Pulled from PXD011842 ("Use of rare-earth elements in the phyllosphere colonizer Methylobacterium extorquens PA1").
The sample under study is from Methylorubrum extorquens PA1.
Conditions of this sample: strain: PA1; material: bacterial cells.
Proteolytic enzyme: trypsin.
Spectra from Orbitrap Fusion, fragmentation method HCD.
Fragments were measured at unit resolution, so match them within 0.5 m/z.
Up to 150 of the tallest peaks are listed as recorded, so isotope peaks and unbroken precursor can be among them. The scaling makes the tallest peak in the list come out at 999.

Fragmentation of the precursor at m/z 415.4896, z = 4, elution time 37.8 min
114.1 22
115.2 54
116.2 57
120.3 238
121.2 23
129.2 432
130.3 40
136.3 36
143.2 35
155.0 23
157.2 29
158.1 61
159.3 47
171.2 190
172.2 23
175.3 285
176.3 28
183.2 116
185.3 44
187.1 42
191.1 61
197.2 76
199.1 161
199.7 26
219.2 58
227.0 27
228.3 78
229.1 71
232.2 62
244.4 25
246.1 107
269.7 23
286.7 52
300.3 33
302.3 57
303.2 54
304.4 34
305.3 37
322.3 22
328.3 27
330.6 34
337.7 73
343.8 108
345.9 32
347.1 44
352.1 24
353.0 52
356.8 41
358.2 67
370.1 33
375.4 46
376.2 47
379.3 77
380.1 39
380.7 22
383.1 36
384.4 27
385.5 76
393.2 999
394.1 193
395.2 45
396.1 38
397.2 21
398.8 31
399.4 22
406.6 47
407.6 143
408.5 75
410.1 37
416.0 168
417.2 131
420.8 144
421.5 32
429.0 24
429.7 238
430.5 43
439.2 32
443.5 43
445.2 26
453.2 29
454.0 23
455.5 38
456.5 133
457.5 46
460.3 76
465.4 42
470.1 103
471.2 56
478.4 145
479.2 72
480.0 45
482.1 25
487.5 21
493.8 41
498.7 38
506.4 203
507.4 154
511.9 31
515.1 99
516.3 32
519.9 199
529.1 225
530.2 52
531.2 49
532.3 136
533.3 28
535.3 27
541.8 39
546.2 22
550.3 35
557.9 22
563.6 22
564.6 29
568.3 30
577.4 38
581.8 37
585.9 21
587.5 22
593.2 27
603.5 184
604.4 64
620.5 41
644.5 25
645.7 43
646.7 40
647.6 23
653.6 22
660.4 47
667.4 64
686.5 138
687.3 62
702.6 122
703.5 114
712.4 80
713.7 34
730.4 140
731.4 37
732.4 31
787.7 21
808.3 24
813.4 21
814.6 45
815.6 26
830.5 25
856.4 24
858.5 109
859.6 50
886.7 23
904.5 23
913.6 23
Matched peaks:
175.3  y1+
246.1  y2+
393.2  y3+
506.4  y4+
603.5  y5+
199.1  b2+
858.5  b7+
429.7  b7++
478.4  b8++
529.1  b9++
686.5  y6-H2O+
420.8  b7-H2O++
519.9  b9-H2O++
171.2  a2+
120.3  imm. F
394.1  y3+ isotope
604.4  y5+ isotope
687.3  y6-H2O+ isotope
859.6  b7+ isotope
Plausible peptides:
1. VVKPYRDPTPIFAR (prob. 99%)
Mods: none | Theoretical neutral mass: 1657.9304 Da | Precursor error: -0.7 ppm | Bond coverage: 8 of 13 | Protein's organism: Methylorubrum extorquens